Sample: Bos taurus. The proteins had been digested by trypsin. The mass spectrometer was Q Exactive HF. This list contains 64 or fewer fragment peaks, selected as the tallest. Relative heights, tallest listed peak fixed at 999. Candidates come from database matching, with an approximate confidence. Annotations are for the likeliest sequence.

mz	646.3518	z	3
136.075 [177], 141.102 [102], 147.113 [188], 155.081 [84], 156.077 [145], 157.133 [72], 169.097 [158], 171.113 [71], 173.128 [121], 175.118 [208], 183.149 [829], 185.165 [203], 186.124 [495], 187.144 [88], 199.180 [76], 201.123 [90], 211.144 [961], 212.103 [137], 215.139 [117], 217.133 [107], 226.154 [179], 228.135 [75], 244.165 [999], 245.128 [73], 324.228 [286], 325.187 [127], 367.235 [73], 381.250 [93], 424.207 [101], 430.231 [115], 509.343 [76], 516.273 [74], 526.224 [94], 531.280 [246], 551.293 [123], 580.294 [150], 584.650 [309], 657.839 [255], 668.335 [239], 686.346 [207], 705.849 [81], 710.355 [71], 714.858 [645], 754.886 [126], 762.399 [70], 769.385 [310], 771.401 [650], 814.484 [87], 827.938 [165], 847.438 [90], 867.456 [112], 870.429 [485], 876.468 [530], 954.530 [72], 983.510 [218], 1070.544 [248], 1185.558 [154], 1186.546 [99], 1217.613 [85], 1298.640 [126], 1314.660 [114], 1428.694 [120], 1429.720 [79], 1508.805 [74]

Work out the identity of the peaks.
y(1) +K at 147.113, y(2) +P at 244.165, y(4) +GE at 430.231, y(5) +T at 531.280, y(6) +H at 668.335, y(7) +T at 769.385, y(8) +T at 870.429, y(9) +L at 983.510, y(10) +S at 1070.544, y(11) +F at 1217.613, y(12) +P at 1314.660, y(12)(2+) at 657.839, y(13)(2+) +G at 686.346, y(14) +G at 1428.694, y(14)(2+) at 714.858, y(15)(2+) +L at 771.401, y(16)(2+) +L at 827.938, y(17)(2+) +P at 876.468, y(17)(3+) at 584.650, b(2) +GK at 186.124, b(5) +PLL at 509.343, b(10) at 954.530, b(17)(2+) at 847.438, y(2)-H2O at 226.154, y(14)-H2O(2+) at 705.849, y(15)-H2O(2+) at 762.399, y(17)-H2O(2+) at 867.456, b(2)-NH3 at 169.097, int(GP) at 155.081, int(LG) at 171.113, int(SL-CO) at 173.128, int(PL-CO) at 183.149, int(LT-CO) at 187.144, int(SL) at 201.123, int(PL) at 211.144, int(GGP) at 212.103, int(LT) at 215.139, int(PF-CO) at 217.133, int(LGG) at 228.135, int(PF) at 245.128, int(PLL) at 324.228, int(LGGP) at 325.187, int(PLLG) at 381.250

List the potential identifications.
GKPLLGGPFSLTTHTGEPK
How sure: 99%
Next best: nothing close